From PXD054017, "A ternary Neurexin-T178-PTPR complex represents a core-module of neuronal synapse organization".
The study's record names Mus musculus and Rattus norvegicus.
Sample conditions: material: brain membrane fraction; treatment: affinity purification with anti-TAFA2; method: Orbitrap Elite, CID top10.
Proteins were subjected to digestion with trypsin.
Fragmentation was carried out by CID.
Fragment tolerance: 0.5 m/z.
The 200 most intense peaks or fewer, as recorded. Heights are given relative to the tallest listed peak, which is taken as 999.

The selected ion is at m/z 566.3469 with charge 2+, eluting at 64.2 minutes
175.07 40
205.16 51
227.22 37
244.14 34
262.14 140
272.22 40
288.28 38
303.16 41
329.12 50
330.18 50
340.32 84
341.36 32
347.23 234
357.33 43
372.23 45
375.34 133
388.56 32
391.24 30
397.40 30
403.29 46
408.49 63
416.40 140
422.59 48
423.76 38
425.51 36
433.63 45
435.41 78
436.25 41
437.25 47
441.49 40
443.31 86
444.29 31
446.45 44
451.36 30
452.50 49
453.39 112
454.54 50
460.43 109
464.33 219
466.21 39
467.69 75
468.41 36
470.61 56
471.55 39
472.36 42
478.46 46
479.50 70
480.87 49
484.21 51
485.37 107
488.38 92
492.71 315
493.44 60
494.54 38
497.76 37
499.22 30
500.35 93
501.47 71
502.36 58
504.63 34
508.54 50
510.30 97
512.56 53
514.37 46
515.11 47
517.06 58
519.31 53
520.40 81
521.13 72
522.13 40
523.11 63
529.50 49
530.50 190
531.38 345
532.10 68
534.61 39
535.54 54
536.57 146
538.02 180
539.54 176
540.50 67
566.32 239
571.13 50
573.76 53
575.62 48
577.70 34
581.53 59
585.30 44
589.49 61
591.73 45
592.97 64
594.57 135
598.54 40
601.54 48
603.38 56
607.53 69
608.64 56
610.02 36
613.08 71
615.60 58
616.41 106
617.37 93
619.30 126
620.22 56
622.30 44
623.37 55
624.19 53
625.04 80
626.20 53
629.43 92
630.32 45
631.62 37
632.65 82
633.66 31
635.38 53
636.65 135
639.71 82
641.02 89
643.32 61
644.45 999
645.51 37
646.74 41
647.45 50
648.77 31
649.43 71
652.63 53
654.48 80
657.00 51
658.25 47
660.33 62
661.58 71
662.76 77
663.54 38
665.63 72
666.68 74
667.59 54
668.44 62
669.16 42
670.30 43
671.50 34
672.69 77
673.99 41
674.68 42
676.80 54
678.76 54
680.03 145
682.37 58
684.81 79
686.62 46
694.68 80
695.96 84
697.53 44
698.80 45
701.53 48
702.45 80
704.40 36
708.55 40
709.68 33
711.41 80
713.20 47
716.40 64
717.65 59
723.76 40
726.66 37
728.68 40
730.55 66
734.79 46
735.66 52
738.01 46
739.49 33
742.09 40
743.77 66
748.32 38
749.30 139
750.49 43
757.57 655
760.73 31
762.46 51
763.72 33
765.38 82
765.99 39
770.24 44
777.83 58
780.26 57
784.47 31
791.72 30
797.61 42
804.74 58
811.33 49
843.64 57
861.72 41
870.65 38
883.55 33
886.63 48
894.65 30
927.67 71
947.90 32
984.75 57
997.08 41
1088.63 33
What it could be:
- SSLSRLLSLR (prob. 0.50)
Precursor neutral mass: 1130.679 Da
Assigned peaks:
| m/z | ion |
|---|---|
| 347.23 | a4 |
| 375.34 | y3 or b4 |
| 488.38 | y4 |
| 531.38 | b5 |
| 601.54 | y5 |
| 616.41 | a6 |
| 644.45 | b6 |
| 645.51 | b6 M+1 |
| 757.57 | y6 |